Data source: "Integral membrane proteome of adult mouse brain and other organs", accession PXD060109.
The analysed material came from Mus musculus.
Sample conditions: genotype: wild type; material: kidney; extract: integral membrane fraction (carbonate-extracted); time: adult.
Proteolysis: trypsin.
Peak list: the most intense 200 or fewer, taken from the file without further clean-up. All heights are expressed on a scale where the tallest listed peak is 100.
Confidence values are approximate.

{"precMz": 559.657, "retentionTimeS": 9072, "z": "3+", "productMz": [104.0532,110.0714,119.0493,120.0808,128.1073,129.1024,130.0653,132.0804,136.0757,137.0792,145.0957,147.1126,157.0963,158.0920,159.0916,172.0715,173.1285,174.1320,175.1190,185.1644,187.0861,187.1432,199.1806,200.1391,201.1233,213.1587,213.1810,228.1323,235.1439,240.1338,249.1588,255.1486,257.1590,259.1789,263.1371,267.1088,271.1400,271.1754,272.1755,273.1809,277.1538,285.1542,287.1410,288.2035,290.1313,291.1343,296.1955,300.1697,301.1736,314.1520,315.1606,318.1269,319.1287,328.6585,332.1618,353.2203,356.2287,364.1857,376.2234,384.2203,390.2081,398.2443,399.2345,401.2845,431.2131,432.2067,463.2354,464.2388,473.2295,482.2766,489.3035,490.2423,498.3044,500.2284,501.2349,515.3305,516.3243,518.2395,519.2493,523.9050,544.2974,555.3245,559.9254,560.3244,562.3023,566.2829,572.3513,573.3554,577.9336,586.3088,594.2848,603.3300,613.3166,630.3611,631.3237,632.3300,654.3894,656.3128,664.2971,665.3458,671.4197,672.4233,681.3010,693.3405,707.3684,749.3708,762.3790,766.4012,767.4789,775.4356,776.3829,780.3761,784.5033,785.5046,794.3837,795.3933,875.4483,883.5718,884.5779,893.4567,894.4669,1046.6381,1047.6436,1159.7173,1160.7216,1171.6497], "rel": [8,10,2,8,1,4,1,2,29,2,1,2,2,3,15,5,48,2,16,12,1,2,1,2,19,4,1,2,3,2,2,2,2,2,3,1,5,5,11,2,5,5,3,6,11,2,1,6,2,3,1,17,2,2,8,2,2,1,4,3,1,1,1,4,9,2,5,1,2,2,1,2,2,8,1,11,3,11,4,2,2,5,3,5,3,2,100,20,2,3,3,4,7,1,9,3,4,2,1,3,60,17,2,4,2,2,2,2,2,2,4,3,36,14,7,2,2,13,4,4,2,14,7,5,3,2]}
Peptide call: SLMWIYVLVGNIIR, confident, 99%
Modified residues: none
Molecular formula: C80H129N19O18S
Share of listed intensity explained: 85%
Fragment annotation:
| m/z | ion |
|---|---|
| 572.3513 | y5 |
| 671.4197 | y6 |
| 173.1285 | a2 |
| 784.5033 | y7 |
| 136.0757 | Y immonium |
| 573.3554 | y5 M+1 |
| 201.1233 | b2 |
| 672.4233 | y6 M+1 |
| 318.1269 | internal MW |
| 175.1190 | y1 |
| 159.0916 | W immonium |
| 785.5046 | y7 M+1 |
| 1046.6381 | y9 |
| 883.5718 | y8 |
| 185.1644 | internal VL-CO |
| 515.3305 | y4 |
| 518.2395 | b4 |
| 290.1313 | internal MW-CO |
| 272.1755 | internal WI-CO |
| 631.3237 | b5 |
| 431.2131 | internal LMW |
| 332.1618 | b3 |
| 104.0532 | M immonium |
| 500.2284 | b4-H2O |
| 613.3166 | b5-H2O |
| 794.3837 | b6 |
| 1047.6436 | y9 M+1 |
| 300.1697 | internal WI |
| 288.2035 | y2 |
| 1159.7173 | y10 |
| 277.1538 | internal IY |
| 271.1754 | y2-NH3 |
| 463.2354 | internal WIY |
| 285.1542 | internal GNI |
| 172.0715 | internal GN |
| 555.3245 | y5-NH3 |
| 271.1400 | internal VGN |
| 654.3894 | y6-NH3 |
| 893.4567 | b7 |
| 213.1587 | internal VL |
| 884.5779 | y8 M+1 |
| 376.2234 | internal IYV |
| 776.3829 | b6-H2O |
| 603.3300 | a5 |
| 401.2845 | y3 |
| 129.1024 | internal VG-CO |
| 1160.7216 | y10 M+1 |
| 235.1439 | internal YV-CO |
| 562.3023 | internal WIYV |
| 314.1520 | b3-H2O |
| 158.0920 | y1-NH3 |
| 263.1371 | internal YV |
| 632.3300 | b5 M+1 |
| 875.4483 | b7-H2O |
| 174.1320 | a2 M+1 |
| 498.3044 | y4-NH3 |
| 894.4669 | b7 M+1 |
| 301.1736 | internal WI M+1 |
| 249.1588 | internal IY-CO |
| 157.0963 | internal VG |
| 795.3933 | b6 M+1 |
| 273.1809 | internal WI-CO M+1 |
| 319.1287 | internal MW M+1 |
| 767.4789 | y7-NH3 |
| 200.1391 | internal NI-CO |
| 291.1343 | internal MW-CO M+1 |
| 544.2974 | internal LMWI |
| 228.1323 | internal NI |
| 137.0792 | Y immonium M+1 |
| 464.2388 | internal WIY M+1 |
| 501.2349 | b4-H2O M+1 |
| 489.3035 | internal IYVL |